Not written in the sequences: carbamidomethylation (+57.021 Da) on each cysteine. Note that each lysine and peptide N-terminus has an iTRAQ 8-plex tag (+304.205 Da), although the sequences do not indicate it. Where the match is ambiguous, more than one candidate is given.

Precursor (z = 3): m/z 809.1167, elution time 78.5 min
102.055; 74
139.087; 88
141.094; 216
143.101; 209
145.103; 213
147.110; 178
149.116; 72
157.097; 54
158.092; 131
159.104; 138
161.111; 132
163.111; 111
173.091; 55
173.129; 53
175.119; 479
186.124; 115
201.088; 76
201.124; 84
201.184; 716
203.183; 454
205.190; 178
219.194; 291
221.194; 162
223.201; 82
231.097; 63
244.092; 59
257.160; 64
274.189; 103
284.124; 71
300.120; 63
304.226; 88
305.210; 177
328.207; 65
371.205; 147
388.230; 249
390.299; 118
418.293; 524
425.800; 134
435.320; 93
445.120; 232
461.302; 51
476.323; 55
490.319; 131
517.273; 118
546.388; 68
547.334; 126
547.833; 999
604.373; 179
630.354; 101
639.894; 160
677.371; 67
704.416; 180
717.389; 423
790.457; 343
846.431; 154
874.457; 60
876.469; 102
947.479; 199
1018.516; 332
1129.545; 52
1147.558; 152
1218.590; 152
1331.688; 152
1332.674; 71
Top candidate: LKEDLAEATESLENVR
How sure: very high, 99%
Close rivals: none found
Modified residues: only the fixed ones | Matched intensity: 59% | Residues the ladder does not order: none
Identified fragments: {"immonium E": 102.055, "y1-NH3": 158.092, "internal AT": 173.091, "internal SL-CO": 173.129, "y1": 175.119, "internal AE": 201.088, "internal SL": 201.124, "internal TE": 231.097, "internal EN": 244.092, "y2-NH3": 257.160, "y2": 274.189, "cleaved tag": 305.210, "y3-NH3": 371.205, "y3": 388.230, "a1": 390.299, "b1": 418.293, "b2^2": 425.800, "b3^2": 490.319, "y4": 517.273, "b4^2": 547.833, "b5^2": 604.373, "y5": 630.354, "b6^2": 639.894, "internal KED": 677.371, "b7^2": 704.416, "y6": 717.389, "b9^2": 790.457, "y7": 846.431, "y8": 947.479, "y9": 1018.516, "y10-H2O": 1129.545, "y10": 1147.558, "y11": 1218.590, "y12": 1331.688, "y12 13C": 1332.674}

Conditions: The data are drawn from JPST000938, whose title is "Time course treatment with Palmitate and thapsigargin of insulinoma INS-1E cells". Sample: Rattus rattus. Conditions of this sample: material: INS-1E insulinoma cells; strain: INS-1E. The digesting enzyme was trypsin. Spectra were acquired by HCD fragmentation; the instrument was LTQ Orbitrap Velos.